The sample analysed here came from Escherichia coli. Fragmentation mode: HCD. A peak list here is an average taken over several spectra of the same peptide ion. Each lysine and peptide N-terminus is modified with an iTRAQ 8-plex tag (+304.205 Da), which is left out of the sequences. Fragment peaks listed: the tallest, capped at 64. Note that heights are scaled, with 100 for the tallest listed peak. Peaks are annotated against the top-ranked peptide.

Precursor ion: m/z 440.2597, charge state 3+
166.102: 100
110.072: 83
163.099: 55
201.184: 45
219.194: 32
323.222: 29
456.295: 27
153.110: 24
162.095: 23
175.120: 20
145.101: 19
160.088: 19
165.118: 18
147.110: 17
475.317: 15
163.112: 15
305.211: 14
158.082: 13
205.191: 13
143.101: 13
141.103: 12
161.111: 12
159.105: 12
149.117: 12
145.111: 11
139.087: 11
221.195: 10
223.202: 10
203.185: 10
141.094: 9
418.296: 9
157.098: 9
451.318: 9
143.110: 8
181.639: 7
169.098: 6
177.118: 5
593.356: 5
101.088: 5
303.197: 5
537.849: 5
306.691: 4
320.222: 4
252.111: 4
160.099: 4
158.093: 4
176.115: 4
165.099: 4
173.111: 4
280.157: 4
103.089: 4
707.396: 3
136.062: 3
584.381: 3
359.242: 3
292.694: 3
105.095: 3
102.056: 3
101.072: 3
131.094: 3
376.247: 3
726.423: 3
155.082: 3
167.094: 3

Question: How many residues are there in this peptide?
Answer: Length: 9 residues.

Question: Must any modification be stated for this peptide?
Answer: No, none.

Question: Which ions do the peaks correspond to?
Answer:
175.120,y1
359.242,y3
456.295,y4
593.356,y5
707.396,y6
418.296,b1
475.317,b2
306.691,b3^2
726.423,b4
158.093,y1-NH3
584.381,a3
110.072,Imm-H
305.211,tag ion

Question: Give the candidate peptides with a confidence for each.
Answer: LGHNHPAIR
Probability correct: 99%
Lower-ranked matches: none close

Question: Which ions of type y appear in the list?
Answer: y1, y3, y4, y5 and y6.